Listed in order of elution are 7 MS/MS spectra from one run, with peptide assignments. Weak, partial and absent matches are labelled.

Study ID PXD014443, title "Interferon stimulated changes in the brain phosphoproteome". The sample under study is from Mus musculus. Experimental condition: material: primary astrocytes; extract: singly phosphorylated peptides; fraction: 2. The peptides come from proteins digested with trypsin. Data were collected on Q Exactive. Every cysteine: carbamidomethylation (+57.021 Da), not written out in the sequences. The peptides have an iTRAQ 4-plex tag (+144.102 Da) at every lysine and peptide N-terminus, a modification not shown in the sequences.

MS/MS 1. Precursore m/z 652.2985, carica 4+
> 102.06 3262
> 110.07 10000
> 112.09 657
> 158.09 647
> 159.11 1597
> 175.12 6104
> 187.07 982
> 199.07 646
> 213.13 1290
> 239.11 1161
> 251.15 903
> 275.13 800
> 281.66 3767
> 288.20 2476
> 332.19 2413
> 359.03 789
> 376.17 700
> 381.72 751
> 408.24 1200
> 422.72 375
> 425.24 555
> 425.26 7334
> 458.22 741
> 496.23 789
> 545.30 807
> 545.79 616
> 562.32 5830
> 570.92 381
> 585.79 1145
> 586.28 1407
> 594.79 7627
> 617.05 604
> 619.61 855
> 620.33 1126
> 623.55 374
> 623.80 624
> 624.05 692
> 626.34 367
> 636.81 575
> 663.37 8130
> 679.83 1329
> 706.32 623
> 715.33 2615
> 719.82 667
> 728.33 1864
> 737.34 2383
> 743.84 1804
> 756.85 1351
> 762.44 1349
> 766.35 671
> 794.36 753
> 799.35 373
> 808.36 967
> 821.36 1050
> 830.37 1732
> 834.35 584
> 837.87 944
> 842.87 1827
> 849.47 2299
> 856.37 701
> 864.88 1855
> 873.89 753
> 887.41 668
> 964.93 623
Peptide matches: {"ERREEQTDTS[Phospho]DGESVTHHIR": "70%", "ERREEQTDT[Phospho]SDGESVTHHIR": "20%", "ERREEQT[Phospho]DTSDGESVTHHIR": "10%"}
Fragment ions for the leading candidate:
  175.12 y1+
  288.20 y2+
  425.26 y3+
  213.13 y3++
  562.32 y4+
  281.66 y4++
  663.37 y5+
  332.19 y5++
  762.44 y6+
  381.72 y6++
  849.47 y7+
  425.24 y7++
  422.72 b5++
  594.79 b8++
  158.09 y1-NH3+
  408.24 y3-NH3+
  545.30 y4-NH3+
  585.79 b8-H2O++
  586.28 b8-NH3++
  679.83 b10-H3PO4++
  737.34 b11-H3PO4++
  830.37 b13-H3PO4++
  873.89 b14-H3PO4++
  187.07 int(GE)
  239.11 int(TH)
  251.15 int(HI)
  275.13 int(HH)
  376.17 int(THH)
  102.06 E immonium
  110.07 H immonium
  112.09 R-NH3 immonium

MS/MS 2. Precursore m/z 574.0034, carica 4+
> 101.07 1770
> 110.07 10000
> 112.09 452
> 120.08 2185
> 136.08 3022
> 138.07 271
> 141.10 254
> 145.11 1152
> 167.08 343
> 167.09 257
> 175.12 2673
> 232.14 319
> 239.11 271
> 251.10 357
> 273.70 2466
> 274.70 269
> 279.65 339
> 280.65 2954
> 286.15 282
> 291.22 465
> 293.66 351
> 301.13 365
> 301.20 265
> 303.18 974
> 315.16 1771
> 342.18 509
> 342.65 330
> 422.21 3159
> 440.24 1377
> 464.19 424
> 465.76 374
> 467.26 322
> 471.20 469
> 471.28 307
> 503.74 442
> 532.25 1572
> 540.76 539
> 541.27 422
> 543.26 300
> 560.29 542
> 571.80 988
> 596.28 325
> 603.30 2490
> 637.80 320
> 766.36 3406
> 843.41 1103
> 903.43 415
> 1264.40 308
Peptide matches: {"GRSDS[Phospho]VDYGQTHYYHQR": "99%"}
Elemental formula: C92[13C]3H138N30[15N]O34P; Precursor mass error: +0.6 ppm; Matched intensity: 77%; Order not shown by the fragments: G1-D4, S5-D7, Y8-T11
Fragment ions:
  175.12 y1+
  303.18 y2+
  440.24 y3+
  603.30 y4+
  766.36 y5+
  903.43 y6+
  560.29 b4+
  280.65 b4++
  471.20 b7++
  286.15 y2-NH3+
  543.26 b4-NH3+
  315.16 b5-H3PO4++
  843.41 b7-H3PO4+
  422.21 b7-H3PO4++
  503.74 b8-H3PO4++
  532.25 b9-H3PO4++
  596.28 b10-H3PO4++
  239.11 int(TH)
  301.13 int(HY)
  464.19 int(HYY)
  101.07 Q immonium
  110.07 H immonium
  112.09 R-NH3 immonium
  136.08 Y immonium
  145.11 tag ion

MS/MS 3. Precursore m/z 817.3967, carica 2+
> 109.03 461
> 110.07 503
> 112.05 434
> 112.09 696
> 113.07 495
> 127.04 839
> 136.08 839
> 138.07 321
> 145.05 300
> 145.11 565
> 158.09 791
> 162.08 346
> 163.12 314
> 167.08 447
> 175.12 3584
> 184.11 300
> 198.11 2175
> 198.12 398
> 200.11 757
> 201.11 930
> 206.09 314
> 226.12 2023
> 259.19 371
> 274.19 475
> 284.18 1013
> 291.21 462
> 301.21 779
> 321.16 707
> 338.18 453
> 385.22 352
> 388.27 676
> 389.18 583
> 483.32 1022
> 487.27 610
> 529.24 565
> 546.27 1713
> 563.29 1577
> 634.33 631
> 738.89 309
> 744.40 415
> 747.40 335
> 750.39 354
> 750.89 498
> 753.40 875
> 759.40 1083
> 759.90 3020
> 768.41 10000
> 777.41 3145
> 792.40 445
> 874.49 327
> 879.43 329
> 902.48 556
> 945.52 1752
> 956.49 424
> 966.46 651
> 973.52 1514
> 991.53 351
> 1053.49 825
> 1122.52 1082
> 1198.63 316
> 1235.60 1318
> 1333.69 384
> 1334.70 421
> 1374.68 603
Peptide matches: {"RLS[Phospho]SSSSAAPQYR": "95%"}
Elemental formula: C62[13C]3H109N21[15N]O25P; Precursor mass error: +2.8 ppm; Matched intensity: 56%; Order not shown by the fragments: L2-S3, S7-A8, P10-Q11
Fragment ions:
  175.12 y1+
  338.18 y2+
  563.29 y4+
  634.33 y5+
  792.40 y7+
  879.43 y8+
  966.46 y9+
  1053.49 y10+
  301.21 b1+
  158.09 y1-NH3+
  321.16 y2-NH3+
  546.27 y4-NH3+
  1122.52 y11-H3PO4+
  1235.60 y12-H3PO4+
  483.32 b3-H3PO4+
  902.48 b8-H3PO4+
  973.52 b9-H3PO4+
  487.27 b9-H3PO4++
  1198.63 b11-H3PO4+
  768.41 prec-H3PO4++
  198.12 int(PQ-CO)
  226.12 int(PQ)
  389.18 int(PQY)
  112.09 R-NH3 immonium
  136.08 Y immonium
  145.11 tag ion

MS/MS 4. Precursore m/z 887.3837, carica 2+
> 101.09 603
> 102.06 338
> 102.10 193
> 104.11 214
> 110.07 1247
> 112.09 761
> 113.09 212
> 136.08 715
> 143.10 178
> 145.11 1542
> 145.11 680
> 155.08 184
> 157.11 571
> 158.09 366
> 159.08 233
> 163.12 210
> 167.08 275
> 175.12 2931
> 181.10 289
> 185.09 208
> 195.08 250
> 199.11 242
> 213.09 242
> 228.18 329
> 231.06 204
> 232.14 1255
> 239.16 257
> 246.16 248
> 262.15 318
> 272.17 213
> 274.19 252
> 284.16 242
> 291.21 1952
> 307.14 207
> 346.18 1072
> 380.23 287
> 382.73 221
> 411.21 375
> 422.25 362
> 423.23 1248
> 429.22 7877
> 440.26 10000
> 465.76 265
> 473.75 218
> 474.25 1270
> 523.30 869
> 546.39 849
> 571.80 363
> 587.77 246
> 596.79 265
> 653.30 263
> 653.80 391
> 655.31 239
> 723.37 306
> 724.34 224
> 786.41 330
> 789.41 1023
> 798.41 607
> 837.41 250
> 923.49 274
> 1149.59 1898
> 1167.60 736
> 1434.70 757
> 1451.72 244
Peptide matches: {"SNT[Phospho]PESIAET[Phospho]PPAR": "98%"}
Elemental formula: C65[13C]3H114N19[15N]O31P2; Precursor mass error: +1.3 ppm; Matched intensity: 62%; Order not shown by the fragments: T3-T10
Fragment ions:
  175.12 y1+
  246.16 y2+
  440.26 y4+
  232.14 b1+
  346.18 b2+
  157.11 y1-H2O+
  158.09 y1-NH3+
  422.25 y4-H2O+
  423.23 y4-NH3+
  523.30 y5-H3PO4+
  723.37 y7-H3PO4+
  923.49 y9-H3PO4+
  1149.59 y11-H3PO4+
  429.22 b3-H3PO4+
  655.31 b5-H3PO4+
  102.06 E immonium
  112.09 R-NH3 immonium
  145.11 tag ion

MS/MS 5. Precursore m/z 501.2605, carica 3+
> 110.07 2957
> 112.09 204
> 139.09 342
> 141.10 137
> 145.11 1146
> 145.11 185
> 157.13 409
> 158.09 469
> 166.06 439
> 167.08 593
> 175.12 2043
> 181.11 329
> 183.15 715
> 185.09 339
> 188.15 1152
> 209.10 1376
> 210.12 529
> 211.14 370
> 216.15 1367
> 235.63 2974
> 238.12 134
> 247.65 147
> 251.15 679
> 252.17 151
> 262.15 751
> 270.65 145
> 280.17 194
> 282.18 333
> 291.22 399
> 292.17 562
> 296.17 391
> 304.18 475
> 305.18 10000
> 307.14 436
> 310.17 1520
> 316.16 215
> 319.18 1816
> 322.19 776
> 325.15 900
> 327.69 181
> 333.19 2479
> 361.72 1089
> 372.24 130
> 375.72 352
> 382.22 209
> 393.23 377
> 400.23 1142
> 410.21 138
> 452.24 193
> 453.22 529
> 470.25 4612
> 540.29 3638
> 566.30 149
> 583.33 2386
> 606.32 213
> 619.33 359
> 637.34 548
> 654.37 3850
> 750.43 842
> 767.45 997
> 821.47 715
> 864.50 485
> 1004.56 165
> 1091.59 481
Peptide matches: {"APSAS[Phospho]PLAIHASR": "99%"}
Elemental formula: C59[13C]3H105N19[15N]O21P; Precursor mass error: +1.7 ppm; Matched intensity: 71%; Order not shown by the fragments: P2-S3, A4-S5
Fragment ions:
  175.12 y1+
  262.15 y2+
  333.19 y3+
  470.25 y4+
  235.63 y4++
  583.33 y5+
  292.17 y5++
  654.37 y6+
  327.69 y6++
  767.45 y7+
  864.50 y8+
  216.15 b1+
  400.23 b3+
  158.09 y1-NH3+
  316.16 y3-NH3+
  452.24 y4-H2O+
  453.22 y4-NH3+
  566.30 y5-NH3+
  319.18 y6-NH3++
  375.72 y7-NH3++
  1004.56 y10-H3PO4+
  1091.59 y11-H3PO4+
  382.22 b3-H2O+
  540.29 b5-H3PO4+
  637.34 b6-H3PO4+
  750.43 b7-H3PO4+
  821.47 b8-H3PO4+
  188.15 a1+
  372.24 a3+
  167.08 int(PS-H2O)
  181.11 int(HA-CO)
  183.15 int(PL-CO)
  185.09 int(PS)
  209.10 int(HA)
  211.14 int(PL)
  251.15 int(IH)
  282.18 int(PLA)
  322.19 int(AIH)
  393.23 int(AIHA)
  110.07 H immonium
  112.09 R-NH3 immonium
  145.11 tag ion

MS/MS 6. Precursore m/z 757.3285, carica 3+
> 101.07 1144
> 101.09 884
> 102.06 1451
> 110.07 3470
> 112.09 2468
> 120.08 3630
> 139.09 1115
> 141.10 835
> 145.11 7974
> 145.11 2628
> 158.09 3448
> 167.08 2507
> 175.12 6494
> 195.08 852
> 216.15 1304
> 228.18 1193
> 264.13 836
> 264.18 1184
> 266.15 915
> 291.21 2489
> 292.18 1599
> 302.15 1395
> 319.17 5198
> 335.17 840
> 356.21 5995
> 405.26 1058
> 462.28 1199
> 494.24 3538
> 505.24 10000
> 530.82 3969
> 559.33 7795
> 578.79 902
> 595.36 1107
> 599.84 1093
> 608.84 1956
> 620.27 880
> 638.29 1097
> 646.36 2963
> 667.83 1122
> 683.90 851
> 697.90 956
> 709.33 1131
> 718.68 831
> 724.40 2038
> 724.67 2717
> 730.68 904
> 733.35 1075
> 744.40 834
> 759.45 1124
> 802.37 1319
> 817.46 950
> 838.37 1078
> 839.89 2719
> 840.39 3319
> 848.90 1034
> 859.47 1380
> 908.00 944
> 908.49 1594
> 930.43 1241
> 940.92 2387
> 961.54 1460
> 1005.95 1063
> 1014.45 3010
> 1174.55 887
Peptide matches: {"FSDSGAETFRQS[Phospho]LDGESGR": "85%"}
Elemental formula: C88[13C]3H141N27[15N]O38P; Precursor mass error: -5.9 ppm; Matched intensity: 51%; Order not shown by the fragments: S2-D3, S4-G5, T8-S12, G15-E16, S17-G18
Fragment ions:
  175.12 y1+
  319.17 y3+
  505.24 y5+
  620.27 y6+
  733.35 y7+
  292.18 b1+
  494.24 b3+
  638.29 b5+
  709.33 b6+
  838.37 b7+
  158.09 y1-NH3+
  302.15 y3-NH3+
  802.37 y8-H3PO4+
  930.43 y9-H3PO4+
  667.83 y12-H3PO4++
  839.89 y16-H3PO4++
  940.92 y18-H3PO4++
  264.18 a1+
  724.67 prec-H3PO4+++
  101.07 Q immonium
  102.06 E immonium
  112.09 R-NH3 immonium
  120.08 F immonium
  145.11 tag ion
  840.39 y16-H3PO4++ isotope

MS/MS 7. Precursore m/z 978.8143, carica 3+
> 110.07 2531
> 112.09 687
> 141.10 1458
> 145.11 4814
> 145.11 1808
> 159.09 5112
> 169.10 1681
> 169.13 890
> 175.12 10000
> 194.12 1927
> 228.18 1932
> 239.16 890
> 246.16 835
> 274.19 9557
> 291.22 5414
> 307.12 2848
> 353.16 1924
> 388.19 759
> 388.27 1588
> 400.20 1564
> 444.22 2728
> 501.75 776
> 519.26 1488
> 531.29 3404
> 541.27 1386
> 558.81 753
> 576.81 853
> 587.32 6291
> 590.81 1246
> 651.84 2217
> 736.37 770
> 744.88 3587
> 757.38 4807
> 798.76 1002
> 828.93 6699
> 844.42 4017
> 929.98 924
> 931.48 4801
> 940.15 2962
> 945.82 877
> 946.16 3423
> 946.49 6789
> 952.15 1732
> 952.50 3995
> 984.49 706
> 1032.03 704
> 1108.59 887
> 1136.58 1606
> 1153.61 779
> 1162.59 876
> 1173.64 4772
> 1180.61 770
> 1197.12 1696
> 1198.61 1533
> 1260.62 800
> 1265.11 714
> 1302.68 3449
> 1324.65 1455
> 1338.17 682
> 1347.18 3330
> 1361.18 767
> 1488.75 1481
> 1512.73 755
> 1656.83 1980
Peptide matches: {"ETS[Phospho]PTRGEPVPAWEGKSPEQEVR": "85%", "ET[Phospho]SPTRGEPVPAWEGKSPEQEVR": "10%"}
Elemental formula: C118[13C]6H197N34[15N]2O44P; Precursor mass error: +1.6 ppm; Matched intensity: 61%; Order not shown by the fragments: E1-S3, P4-V10, P11-A12, P18-E19, Q20-E21
Fragment ions for the leading candidate:
  175.12 y1+
  274.19 y2+
  531.29 y4+
  757.38 y6+
  844.42 y7+
  558.81 y8++
  1173.64 y9+
  587.32 y9++
  1302.68 y10+
  651.84 y10++
  1488.75 y11+
  744.88 y11++
  828.93 y13++
  1197.12 y20++
  736.37 y11-NH3++
  444.22 b3-H3PO4+
  541.27 b4-H3PO4+
  984.49 b8-H3PO4+
  1180.61 b10-H3PO4+
  590.81 b10-H3PO4++
  246.16 a1+
  946.16 prec-H3PO4+++
  141.10 int(PA-CO)
  169.10 int(PA)
  112.09 R-NH3 immonium
  159.09 W immonium
  145.11 tag ion
  946.49 prec-H3PO4+++ isotope